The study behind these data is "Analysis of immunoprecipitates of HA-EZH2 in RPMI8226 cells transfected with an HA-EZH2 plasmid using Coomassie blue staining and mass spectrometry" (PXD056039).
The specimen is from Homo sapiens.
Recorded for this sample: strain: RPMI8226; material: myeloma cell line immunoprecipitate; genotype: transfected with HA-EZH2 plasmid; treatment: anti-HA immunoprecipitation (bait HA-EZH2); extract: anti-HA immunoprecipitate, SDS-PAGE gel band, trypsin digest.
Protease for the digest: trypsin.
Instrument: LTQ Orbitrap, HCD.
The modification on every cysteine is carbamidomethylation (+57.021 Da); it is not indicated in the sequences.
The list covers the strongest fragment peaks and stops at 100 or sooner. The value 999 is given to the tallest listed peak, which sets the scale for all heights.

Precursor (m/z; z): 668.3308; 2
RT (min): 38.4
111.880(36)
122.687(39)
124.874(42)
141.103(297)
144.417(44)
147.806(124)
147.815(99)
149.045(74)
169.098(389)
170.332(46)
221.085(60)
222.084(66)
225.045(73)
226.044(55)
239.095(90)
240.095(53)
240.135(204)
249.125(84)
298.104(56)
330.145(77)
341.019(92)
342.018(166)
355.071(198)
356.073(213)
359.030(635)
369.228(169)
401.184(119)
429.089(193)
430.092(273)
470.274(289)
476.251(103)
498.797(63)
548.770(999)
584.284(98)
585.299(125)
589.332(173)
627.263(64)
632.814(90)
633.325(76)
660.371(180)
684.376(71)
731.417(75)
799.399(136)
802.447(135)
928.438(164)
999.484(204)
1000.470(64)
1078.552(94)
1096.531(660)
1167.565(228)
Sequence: APAPAEDVDTPPR
Match confidence: 99%
Modified residues: none | Molecular formula: C57H90N16O21 | Calculated monoisotopic mass: 1334.6466 Da | Mass error: +0.3 ppm | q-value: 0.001 | Protein match: Histone-lysine N-methyltransferase EZH2 (EZH2, Q15910) | Organism: Homo sapiens | Stretches of unproven order: P11-R13
What each peak is: [(141.103, "a2"), (169.098, "b2"), (240.135, "b3"), (369.228, "y3"), (470.274, "y4"), (548.770, "y10++"), (584.284, "y11++"), (585.299, "y5"), (627.263, "int. PAEDVD"), (632.814, "y12++"), (684.376, "y6"), (799.399, "y7"), (928.438, "y8"), (999.484, "y9"), (1096.531, "y10"), (1167.565, "y11")]